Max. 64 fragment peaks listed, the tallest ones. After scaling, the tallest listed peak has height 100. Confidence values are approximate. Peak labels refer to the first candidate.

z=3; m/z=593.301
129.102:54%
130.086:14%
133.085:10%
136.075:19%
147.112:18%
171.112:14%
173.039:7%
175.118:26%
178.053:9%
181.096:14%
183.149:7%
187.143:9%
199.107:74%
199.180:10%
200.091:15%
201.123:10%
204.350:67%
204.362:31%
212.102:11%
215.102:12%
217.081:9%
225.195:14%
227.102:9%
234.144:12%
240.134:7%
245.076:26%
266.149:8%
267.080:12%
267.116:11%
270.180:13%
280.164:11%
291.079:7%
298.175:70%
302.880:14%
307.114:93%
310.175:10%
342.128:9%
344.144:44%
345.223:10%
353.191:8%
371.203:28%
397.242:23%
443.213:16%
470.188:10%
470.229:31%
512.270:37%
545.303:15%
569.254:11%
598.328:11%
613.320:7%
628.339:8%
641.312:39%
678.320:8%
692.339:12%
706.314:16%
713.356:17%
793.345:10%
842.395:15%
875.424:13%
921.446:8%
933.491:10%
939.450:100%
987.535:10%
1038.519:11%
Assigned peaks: 129.102 [y1-H2O]; 130.086 [y1-NH3]; 147.112 [y1]; 171.112 [a2]; 181.096 [b2-H2O]; 199.107 [b2]; 215.102 [int. VD]; 217.081 [int. DE-CO]; 227.102 [int. PE]; 234.144 [y2]; 245.076 [int. DE]; 270.180 [a3]; 280.164 [b3-H2O]; 298.175 [b3]; 342.128 [int. PED]; 344.144 [int. VDE]; 353.191 [y3-H2O]; 371.203 [y3]; 397.242 [b4]; 443.213 [int. VVDE]; 470.188 [int. PEDQ]; 470.229 [y8++]; 512.270 [b5]; 569.254 [int. PEDQV]; 598.328 [y5]; 613.320 [a6]; 641.312 [b6]; 706.314 [int. PEDQVH]; 713.356 [y6]; 842.395 [y7]; 921.446 [y8-H2O]; 939.450 [y8]; 1038.519 [y9]
Best hit: (+42.01)-VGVVDEVVPEDQVHSK, 0.90
PTMs: acetylation on the N-terminus; Molecular formula: C77H124N20O28; Matched intensity: 61%; Backbone bonds with an ion: 13 of 15; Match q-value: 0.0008; From protein: Enoyl-CoA delta isomerase 1, mitochondrial (Eci1, P42125); Neutral mass: 1776.881 Da; Residues the ladder does not order: V1-G2, Q12-V13

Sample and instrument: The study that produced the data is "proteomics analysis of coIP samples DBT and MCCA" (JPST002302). organism=Mus musculus. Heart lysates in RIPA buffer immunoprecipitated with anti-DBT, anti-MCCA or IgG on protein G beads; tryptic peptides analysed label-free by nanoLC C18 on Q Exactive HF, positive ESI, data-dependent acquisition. Sample conditions: genotype: wild type; treatment: anti-DBT antibody pull-down. For digestion, trypsin was used. Fragmentation | HCD.